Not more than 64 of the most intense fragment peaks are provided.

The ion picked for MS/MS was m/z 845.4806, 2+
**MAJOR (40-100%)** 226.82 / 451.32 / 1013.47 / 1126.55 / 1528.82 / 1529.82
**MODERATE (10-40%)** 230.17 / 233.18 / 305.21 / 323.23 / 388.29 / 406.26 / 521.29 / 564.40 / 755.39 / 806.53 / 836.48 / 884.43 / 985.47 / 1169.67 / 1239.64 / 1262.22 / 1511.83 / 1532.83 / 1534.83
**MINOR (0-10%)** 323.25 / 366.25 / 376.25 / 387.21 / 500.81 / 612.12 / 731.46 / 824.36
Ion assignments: 451.32 y1 +K[TMTpro], 564.40 y2 +I, 806.53 y4 +EI, 1169.67 y7 +SFE, 406.26 b1 +[TMTpro]-T, 521.29 b2 +D, 755.39 b4 +SF, 884.43 b5 +E, 1013.47 b6 +E, 1126.55 b7 +I, 1239.64 b8 +I, 985.47 a6, 836.48 p-H2O 2+, 305.21 whole tag
Sequences that fit: {"[TMTpro]-TDSFEEIIK[TMTpro]": 0.99}
Chemical formula: C64[13C]14H126N12[15N]4O24
Calculated monoisotopic mass: 1688.9482 Da
Precursor error: -0.9 ppm
Explained intensity: 49%
Cleavages seen: 7 of 8
Species: Bdellovibrio bacteriovorus
Residues the ladder does not order: S3-F4

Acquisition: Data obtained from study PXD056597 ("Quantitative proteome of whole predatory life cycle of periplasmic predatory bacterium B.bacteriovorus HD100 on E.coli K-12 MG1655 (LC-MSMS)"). The sample comes from Bdellovibrio bacteriovorus HD100. Conditions of this sample: strain: HD100 and K-12 MG1655; material: cell pellet; genotype: wild type; medium: Ca/HEPES buffer. Digestion enzyme: trypsin. The measurements were made on Orbitrap Fusion Lumos.